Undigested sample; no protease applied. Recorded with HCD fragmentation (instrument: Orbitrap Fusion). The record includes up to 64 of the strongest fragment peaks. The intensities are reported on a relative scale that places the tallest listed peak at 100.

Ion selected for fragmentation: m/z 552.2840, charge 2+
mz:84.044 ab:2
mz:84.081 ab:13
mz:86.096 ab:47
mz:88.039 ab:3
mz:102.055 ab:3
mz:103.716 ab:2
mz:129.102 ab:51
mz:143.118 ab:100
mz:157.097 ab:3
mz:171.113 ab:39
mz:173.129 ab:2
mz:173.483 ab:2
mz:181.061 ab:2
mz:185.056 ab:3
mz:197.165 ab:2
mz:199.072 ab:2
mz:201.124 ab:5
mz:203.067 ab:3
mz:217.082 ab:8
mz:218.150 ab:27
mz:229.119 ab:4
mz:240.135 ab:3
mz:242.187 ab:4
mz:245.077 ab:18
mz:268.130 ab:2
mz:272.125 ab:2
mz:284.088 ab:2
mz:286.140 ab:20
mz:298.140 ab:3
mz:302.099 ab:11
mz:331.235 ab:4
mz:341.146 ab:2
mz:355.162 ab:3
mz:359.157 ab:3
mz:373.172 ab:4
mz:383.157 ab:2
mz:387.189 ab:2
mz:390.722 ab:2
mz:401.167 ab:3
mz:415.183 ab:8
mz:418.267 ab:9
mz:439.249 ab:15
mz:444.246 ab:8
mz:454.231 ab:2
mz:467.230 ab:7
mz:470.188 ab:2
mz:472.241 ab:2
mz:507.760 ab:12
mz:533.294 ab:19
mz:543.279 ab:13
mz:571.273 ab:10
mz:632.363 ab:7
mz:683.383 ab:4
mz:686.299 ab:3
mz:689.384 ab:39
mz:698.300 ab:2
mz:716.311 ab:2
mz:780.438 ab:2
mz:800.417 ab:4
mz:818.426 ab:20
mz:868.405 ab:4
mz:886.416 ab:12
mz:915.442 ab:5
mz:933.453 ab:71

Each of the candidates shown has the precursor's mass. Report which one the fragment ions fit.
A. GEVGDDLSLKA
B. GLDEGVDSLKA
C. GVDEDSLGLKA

B, namely GLDEGVDSLKA. A count of matched b and y ions gives 8 for A, 16 for B and 8 for C.

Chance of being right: 99%
Peak annotations: 84.04 [immonium E-H2O], 84.08 [immonium K-NH3], 86.10 [immonium L/I], 88.04 [immonium D], 102.06 [immonium E], 129.10 [int GV-CO], 143.12 [a2], 157.10 [int GV], 171.11 [b2], 185.06 [int DS-H2O], 201.12 [y2-NH3], 203.07 [int DS], 217.08 [int DE-CO], 218.15 [y2], 229.12 [int LD], 242.19 [int LK], 245.08 [int DE], 268.13 [b3-H2O], 272.13 [int GVD], 284.09 [int DEG-H2O], 286.14 [b3], 302.10 [int DEG], 331.24 [y3], 359.16 [int GVDS], 387.19 [a4], 401.17 [int DEGV], 415.18 [b4], 418.27 [y4], 444.25 [int DSLK], 467.23 [y9^2], 507.76 [b10^2], 533.29 [y5], 543.28 [p-H2O^2], 571.27 [b6], 632.36 [y6], 686.30 [b7], 689.38 [y7], 800.42 [y8-H2O], 818.43 [y8], 868.41 [b9-H2O], 886.42 [b9], 915.44 [y9-H2O], 933.45 [y9]